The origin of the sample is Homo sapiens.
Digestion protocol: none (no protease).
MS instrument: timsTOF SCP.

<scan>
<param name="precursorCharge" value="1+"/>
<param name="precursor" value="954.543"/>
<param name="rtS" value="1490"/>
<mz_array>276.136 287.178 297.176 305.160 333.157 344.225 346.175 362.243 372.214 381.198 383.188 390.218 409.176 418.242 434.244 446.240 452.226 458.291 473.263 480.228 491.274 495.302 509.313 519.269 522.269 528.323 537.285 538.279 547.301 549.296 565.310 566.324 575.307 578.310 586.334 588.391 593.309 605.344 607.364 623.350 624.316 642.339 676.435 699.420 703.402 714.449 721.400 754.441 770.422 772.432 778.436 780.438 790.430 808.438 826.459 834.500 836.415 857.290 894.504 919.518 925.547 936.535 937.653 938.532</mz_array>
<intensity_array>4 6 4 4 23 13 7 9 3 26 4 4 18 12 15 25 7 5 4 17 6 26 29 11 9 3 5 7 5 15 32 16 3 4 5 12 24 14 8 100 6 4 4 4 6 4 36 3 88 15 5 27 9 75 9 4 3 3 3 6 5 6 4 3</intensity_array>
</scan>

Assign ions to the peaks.
623.350: y6+; 770.422: y7+; 808.438: b8+; 721.400: b7+; 565.310: a6+; 509.313: y4+; 780.438: a8+; 446.240: b5+; 593.309: b6+; 566.324: y5+; 549.296: y5-NH3+; 605.344: y6-H2O+; 344.225: y3-H2O+; 418.242: a5+; 362.243: y3+; 790.430: b8-H2O+; 936.535: p-H2O+; 703.402: b7-H2O+; 390.218: internal GGFK; 575.307: b6-H2O+

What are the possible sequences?
  AIFGGFKSK (almost certain, 99%)

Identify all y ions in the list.
y3, y4, y5, y6 and y7.

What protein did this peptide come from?
Alcohol dehydrogenase 1C (ADH1C, P00326), residues 318 to 326.

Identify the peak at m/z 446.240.
The peak at m/z 446.240 is b5+: the first 5 residues (AIFGG), charge 1+.